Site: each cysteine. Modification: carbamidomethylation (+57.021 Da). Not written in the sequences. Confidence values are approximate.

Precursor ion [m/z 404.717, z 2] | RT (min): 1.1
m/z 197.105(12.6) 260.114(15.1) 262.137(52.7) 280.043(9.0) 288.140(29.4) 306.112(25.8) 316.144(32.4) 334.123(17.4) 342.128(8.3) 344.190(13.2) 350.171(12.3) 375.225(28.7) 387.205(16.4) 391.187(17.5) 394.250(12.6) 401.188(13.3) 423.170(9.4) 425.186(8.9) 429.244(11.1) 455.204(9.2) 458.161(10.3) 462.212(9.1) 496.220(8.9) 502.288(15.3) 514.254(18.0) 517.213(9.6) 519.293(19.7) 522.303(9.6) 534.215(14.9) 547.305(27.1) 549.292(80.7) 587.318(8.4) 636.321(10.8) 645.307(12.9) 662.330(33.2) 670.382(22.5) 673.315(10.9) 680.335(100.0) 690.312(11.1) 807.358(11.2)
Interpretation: KMSSIDK
Match probability: 0.95
Molecular formula: C33H61N9O12S
Monoisotopic mass: 807.4160 Da
Protein: Small ribosomal subunit protein uS2 (rpsB, A5FJG9)
Position in protein: 114-120
Organism: Flavobacterium johnsoniae
Observed mass: 807.419 Da
Order not shown by the fragments: none
Identified fragments:
m/z 262.137: y2
m/z 306.112: int MSS
m/z 375.225: y3
m/z 547.305: b5
m/z 549.292: y5
m/z 645.307: b6-NH3
m/z 662.330: b6
m/z 680.335: y6

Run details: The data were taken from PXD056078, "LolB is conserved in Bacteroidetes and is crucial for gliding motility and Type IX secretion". The sample analysed here came from Flavobacterium johnsoniae. Digestion protease: trypsin. Instrument for these spectra: timsTOF Pro.